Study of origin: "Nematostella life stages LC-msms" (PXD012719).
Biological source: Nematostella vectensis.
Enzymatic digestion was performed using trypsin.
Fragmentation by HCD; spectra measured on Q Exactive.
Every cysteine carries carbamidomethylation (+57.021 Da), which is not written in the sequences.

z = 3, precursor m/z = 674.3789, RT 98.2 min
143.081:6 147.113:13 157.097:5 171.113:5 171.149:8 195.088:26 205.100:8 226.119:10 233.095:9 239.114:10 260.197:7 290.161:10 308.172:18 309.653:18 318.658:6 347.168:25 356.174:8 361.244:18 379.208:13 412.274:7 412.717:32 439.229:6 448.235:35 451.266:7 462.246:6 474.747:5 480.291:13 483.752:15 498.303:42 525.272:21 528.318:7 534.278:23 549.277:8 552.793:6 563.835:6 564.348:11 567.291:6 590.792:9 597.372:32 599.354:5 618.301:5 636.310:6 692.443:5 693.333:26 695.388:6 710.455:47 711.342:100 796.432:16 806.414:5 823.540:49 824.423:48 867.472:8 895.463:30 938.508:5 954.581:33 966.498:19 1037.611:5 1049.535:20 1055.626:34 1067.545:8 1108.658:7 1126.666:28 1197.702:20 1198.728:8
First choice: HGIATSSGLAATMLLVHTLK [firm]
PTMs: none
Molecular formula: C89H153N25O26S
Share of listed intensity explained: 93%
Bond coverage: 16 of 19
From protein: cystathionine gamma-lyase (NEMVEDRAFT_v1g184363, A7S143)
Position in protein: 80-99
Neutral mass: 2020.115 Da
Order taken from the database: H1-G2, T5-S6, S7-G8
Labelled peaks: 143.081 is internal AA; 147.113 is y1; 171.113 is internal GI; 195.088 is b2; 205.100 is internal TM-CO; 233.095 is internal TM; 239.114 is internal HT; 260.197 is y2; 290.161 is b3-H2O; 308.172 is b3; 318.658 is b7-H2O++; 347.168 is b8-H2O++; 356.174 is b8++; 361.244 is y3; 379.208 is b4; 412.274 is y7++; 412.717 is b9++; 439.229 is b10-H2O++; 448.235 is b10++; 451.266 is internal LVHT; 462.246 is b5-H2O; 474.747 is b11-H2O++; 480.291 is y4-H2O; 483.752 is b11++; 498.303 is y4; 525.272 is b12-H2O++; 528.318 is y9++; 534.278 is b12++; 549.277 is b6-H2O; 563.835 is y10++; 567.291 is b6; 590.792 is b13-H2O++; 597.372 is y5; 599.354 is y11++; 636.310 is b7-H2O; 692.443 is y6-H2O; 693.333 is b8-H2O; 710.455 is y6; 711.342 is b8; 796.432 is a9; 806.414 is b9-H2O; 823.540 is y7; 824.423 is b9; 867.472 is a10; 895.463 is b10; 938.508 is a11; 954.581 is y8; 966.498 is b11; 1037.611 is y9-H2O; 1049.535 is b12-H2O; 1055.626 is y9; 1067.545 is b12; 1108.658 is y10-H2O; 1126.666 is y10; 1197.702 is y11